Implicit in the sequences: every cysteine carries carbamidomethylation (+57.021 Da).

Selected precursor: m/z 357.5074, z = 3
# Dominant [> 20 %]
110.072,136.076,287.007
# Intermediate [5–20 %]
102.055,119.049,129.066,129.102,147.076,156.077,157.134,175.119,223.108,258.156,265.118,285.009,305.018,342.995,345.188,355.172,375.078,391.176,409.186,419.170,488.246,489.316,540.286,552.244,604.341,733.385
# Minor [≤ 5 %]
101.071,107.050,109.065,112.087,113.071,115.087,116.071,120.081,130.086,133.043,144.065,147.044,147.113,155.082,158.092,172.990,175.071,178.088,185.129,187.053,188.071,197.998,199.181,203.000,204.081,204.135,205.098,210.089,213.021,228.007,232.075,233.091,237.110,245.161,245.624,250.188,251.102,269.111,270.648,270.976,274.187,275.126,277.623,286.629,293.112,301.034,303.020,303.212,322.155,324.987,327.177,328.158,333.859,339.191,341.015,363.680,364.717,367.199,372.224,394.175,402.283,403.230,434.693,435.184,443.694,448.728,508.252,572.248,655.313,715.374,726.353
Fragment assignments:
ion	m/z
immonium E	102.06
immonium H	110.07
immonium R-NH3	112.09
immonium C(cam)	133.04
a(2)	157.13
y(1)-NH3	158.09
y(1)	175.12
b(2)	185.13
y(4)^2+	270.65
y(2)	274.19
y(5)^2+	328.16
y(6)^2+	363.68
y(3)	403.23
y(7)-H2O^2+	434.69
y(7)-NH3^2+	435.18
y(7)^2+	443.69
y(4)	540.29
y(5)	655.31
y(6)	726.35
Leading candidate: ALCADHEVR, 0.99
Modifications: only the fixed ones | Molecular formula: C43H71N15O15S | Calculated monoisotopic mass: 1069.4975 Da | Precursor error: +2.7 ppm | Share of listed intensity explained: 19% | Bonds covered: 7 of 8

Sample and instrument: Taxonomy: Arabidopsis thaliana. Digestion: trypsin. Spectra were recorded on Q Exactive HF-X using HCD fragmentation.